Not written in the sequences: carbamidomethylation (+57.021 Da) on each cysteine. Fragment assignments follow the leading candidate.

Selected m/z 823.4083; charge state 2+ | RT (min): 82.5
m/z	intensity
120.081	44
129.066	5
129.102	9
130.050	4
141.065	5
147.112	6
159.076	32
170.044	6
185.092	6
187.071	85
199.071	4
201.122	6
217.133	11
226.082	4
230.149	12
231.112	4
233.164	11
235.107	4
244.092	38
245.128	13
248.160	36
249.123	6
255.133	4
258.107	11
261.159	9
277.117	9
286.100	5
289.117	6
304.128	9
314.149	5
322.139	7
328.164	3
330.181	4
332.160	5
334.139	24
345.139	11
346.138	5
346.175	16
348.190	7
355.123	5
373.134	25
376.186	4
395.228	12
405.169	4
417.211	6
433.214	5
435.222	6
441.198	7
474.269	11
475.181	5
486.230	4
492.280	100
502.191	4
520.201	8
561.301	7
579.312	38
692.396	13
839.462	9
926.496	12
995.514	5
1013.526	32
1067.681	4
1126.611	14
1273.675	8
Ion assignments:
- 147.112: y1 +K
- 248.160: y2 +T
- 395.228: y3 +F
- 492.280: y4 +P
- 579.312: y5 +S
- 692.396: y6 +L
- 839.462: y7 +F
- 926.496: y8 +S
- 1013.526: y9 +S
- 1126.611: y10 +L
- 1273.675: y11 +F
- 187.071: b2 +DA
- 244.092: b3 +G
- 373.134: b4 +E
- 520.201: b5 +F
- 129.102: y1-H2O
- 230.149: y2-H2O
- 474.269: y4-H2O
- 561.301: y5-H2O
- 995.514: y9-H2O
- 226.082: b3-H2O
- 355.123: b4-H2O
- 502.191: b5-H2O
- 159.076: a2
- 345.139: a4
- 129.066: int. AG
- 185.092: int. SP
- 201.122: int. LS
- 217.133: int. PF-CO
- 231.112: int. FT-H2O
- 233.164: int. FL-CO
- 235.107: int. SF
- 245.128: int. PF
- 249.123: int. FT
- 258.107: int. AGE
- 261.159: int. FL
- 277.117: int. EF
- 304.128: int. SSF-H2O
- 314.149: int. SPF-H2O
- 322.139: int. SSF
- 328.164: int. PFT-H2O
- 330.181: int. FLS-H2O
- 332.160: int. SPF
- 334.139: int. GEF
- 346.175: int. PFT
- 348.190: int. FLS
- 435.222: int. FLSS
- 120.081: imm F
Possible peptides:
* DAGEFLSSFLSPFTK, probability 0.99
Elemental formula: C77H112N16O24 | Calculated monoisotopic mass: 1644.8035 Da | Error: -0.9 ppm | Protein: Chemotaxis protein CheW (cheW-1, F7IUZ1) | Location: 249-263 | Order not shown by the fragments: D1-A2

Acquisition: Species of origin: Treponema denticola ATCC 35405. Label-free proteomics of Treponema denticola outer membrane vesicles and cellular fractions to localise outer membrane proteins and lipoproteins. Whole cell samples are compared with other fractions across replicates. The sample: strain: ATCC 35405. Peptides were generated by digestion with trypsin. Instrument of acquisition: Q Exactive.